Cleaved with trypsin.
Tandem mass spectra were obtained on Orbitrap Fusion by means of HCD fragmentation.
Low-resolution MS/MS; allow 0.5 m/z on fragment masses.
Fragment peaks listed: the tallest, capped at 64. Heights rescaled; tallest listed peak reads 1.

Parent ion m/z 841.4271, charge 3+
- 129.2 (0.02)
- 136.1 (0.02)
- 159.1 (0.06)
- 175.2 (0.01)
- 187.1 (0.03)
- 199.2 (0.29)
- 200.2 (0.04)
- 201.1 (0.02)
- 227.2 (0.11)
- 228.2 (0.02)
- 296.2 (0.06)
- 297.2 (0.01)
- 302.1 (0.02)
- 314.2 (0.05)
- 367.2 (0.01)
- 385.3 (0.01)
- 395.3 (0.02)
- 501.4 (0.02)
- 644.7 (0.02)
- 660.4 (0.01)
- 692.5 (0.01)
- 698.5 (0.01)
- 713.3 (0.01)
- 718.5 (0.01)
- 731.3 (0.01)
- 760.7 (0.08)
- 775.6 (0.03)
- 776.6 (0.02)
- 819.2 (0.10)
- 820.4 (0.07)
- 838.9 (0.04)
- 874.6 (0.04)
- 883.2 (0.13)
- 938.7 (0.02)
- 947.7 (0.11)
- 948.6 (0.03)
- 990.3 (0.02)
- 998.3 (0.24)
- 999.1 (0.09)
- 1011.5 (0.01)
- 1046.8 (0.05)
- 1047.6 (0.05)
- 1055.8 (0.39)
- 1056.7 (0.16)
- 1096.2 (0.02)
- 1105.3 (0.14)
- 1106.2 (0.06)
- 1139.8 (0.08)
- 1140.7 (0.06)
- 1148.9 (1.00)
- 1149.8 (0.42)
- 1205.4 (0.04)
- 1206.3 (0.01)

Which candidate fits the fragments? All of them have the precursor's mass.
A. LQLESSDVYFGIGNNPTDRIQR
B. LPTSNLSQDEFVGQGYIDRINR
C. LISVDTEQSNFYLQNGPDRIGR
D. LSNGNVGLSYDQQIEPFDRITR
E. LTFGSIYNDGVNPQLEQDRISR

Answer: C
Count the b and y ions that match: 4 for A, 6 for B, 17 for C, 4 for D and 3 for E.

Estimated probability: 99%
Matched peaks: 501.4 is y4 | 775.6 is y13²⁺ | 819.2 is y14²⁺ | 883.2 is y15²⁺ | 947.7 is y16²⁺ | 998.3 is y17²⁺ | 1055.8 is y18²⁺ | 1105.3 is y19²⁺ | 1148.9 is y20²⁺ | 1205.4 is y21²⁺ | 227.2 is b2 | 314.2 is b3 | 938.7 is y16-H2O²⁺ | 296.2 is b3-H2O | 199.2 is a2